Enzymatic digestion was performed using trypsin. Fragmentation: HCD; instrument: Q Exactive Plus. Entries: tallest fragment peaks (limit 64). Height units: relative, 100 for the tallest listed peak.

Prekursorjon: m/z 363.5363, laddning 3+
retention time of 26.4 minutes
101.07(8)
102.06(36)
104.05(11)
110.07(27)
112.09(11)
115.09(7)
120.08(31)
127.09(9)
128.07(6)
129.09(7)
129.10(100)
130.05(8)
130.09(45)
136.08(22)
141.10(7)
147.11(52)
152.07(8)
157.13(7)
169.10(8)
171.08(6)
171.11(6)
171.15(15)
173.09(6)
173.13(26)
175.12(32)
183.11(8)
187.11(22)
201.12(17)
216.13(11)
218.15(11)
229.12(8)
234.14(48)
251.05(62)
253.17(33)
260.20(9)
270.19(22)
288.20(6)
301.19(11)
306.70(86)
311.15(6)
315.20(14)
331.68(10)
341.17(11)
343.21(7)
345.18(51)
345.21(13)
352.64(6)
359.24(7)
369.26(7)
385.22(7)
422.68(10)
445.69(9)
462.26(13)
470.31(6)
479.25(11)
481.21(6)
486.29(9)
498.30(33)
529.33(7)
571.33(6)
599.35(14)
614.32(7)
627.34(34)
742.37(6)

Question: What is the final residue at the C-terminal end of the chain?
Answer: K = lysine.

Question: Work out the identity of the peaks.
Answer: 102.06 imm. E, 112.09 imm. R-NH3, 127.09 b2-NH3 2+, 129.10 y1-H2O, 130.09 y1-NH3, 147.11 y1, 173.09 y3-H2O 2+, 216.13 y2-H2O, 234.14 y2, 253.17 b2-NH3, 270.19 b2, 345.18 y3-H2O, 369.26 b3, 385.22 int(RVE), 462.26 y4, 470.31 a4, 479.25 y8-H2O 2+, 498.30 b4, 599.35 a5, 627.34 b5

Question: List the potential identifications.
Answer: IRVEEVESK, probability 0.99

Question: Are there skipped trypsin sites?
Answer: 1, C-terminal to R2.

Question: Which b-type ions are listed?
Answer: b2, b3, b4 and b5.

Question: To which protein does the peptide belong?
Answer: RNA helicase (AXG93_1175s1280, A0A176VME4), residues 514 to 522; it is shared, with other genes numbering 1.

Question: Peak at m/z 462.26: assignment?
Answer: m/z 462.26, ion y4, the last 4 residues (VESK), charge 1+.